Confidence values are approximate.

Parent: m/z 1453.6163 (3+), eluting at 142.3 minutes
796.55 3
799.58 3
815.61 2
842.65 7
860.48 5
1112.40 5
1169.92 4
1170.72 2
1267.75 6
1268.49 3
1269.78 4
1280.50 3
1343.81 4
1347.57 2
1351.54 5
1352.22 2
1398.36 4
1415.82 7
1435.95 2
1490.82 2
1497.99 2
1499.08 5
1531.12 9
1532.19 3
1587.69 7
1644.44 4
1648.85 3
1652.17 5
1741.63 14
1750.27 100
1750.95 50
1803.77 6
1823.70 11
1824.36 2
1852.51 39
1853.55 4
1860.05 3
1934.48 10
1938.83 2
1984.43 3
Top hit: LYDTYGFPVELTEEYAEDEN(+0.98)MTVDHEGFEEEMNQQR
Reliability: 0.30
Lower-ranked matches: LYDTYGFPVELTEEYAEDENMTVDHEGFEEEMN(+0.98)QQR, probability 0.30; LYDTYGFPVELTEEYAEDENMTVDHEGFEEEMNQ(+0.98)QR, probability 0.10; LYDTYGFPVELTEEYAEDENMTVDHEGFEEEMNQQ(+0.98)R, probability 0.10; other, probability 0.20
Neutral mass: 4357.827 Da
Ion assignments (top candidate): y18(2+) = 1112.40 | y19(2+) = 1169.92 | y22(2+) = 1351.54 | y25(2+) = 1531.12 | y26(2+) = 1587.69 | y27(2+) = 1652.17 | y29(2+) = 1750.27 | y30(2+) = 1823.70 | y31(2+) = 1852.51 | y33(2+) = 1984.43 | b7 = 860.48 | y29-H2O(2+) or y29-NH3(2+) = 1741.63

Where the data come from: The sample was obtained from Bacillus subtilis subsp. subtilis str. 168. Sample conditions: strain: 168 trp+; material: cells; extract: trypsin digest; method: LTQ Orbitrap Elite, CID. Proteolytic enzyme: trypsin. Acquired with CID fragmentation. Fragment m/z values are accurate only to about 0.5.